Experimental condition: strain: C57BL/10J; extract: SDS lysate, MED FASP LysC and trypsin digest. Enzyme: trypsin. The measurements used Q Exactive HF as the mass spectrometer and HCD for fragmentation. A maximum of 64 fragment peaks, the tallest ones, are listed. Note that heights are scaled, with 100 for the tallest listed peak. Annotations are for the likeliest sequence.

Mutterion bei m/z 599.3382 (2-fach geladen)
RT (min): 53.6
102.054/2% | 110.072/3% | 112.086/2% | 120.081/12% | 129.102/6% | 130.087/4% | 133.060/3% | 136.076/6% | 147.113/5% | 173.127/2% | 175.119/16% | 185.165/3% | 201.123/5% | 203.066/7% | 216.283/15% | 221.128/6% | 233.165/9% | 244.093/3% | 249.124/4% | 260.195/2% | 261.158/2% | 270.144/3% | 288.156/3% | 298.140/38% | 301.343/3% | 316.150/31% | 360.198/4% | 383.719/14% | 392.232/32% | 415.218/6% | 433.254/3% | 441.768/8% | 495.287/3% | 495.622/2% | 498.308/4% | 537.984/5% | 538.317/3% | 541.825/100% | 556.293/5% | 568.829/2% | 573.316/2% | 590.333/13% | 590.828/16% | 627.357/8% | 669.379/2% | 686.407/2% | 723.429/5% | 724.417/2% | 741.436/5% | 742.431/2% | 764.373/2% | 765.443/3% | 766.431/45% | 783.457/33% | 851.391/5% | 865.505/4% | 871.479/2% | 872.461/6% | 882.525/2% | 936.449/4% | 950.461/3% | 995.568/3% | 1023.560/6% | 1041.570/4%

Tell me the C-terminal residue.
R, arginine.

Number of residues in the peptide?
Residue count: 11.

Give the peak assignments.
[(175.119, "y1"), (360.198, "y3"), (573.316, "y5"), (686.407, "y6"), (783.457, "y7"), (392.232, "y7++"), (882.525, "y8"), (441.768, "y8++"), (498.308, "y9++"), (541.825, "y10++"), (203.066, "b2"), (316.150, "b3"), (415.218, "b4"), (1023.560, "b10"), (556.293, "y5-NH3"), (669.379, "y6-NH3"), (766.431, "y7-NH3"), (383.719, "y7-NH3++"), (865.505, "y8-NH3"), (433.254, "y8-NH3++"), (298.140, "b3-H2O"), (288.156, "a3"), (995.568, "a10"), (590.333, "parent-H2O++"), (590.828, "parent-NH3++"), (173.127, "internal SL-CO"), (201.123, "internal SL"), (112.086, "imm. R-NH3")]

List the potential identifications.
DSLVPIGRGQR, almost certain

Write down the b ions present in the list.
b2, b3, b4 and b10.

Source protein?
ATP synthase F(1) complex subunit alpha, mitochondrial (Atp5f1a, Q03265), residues 197 to 207 (not unique: other genes encoding it, 1).

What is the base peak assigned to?
m/z 541.825: y10++, the last 10 residues (SLVPIGRGQR), charge 2+.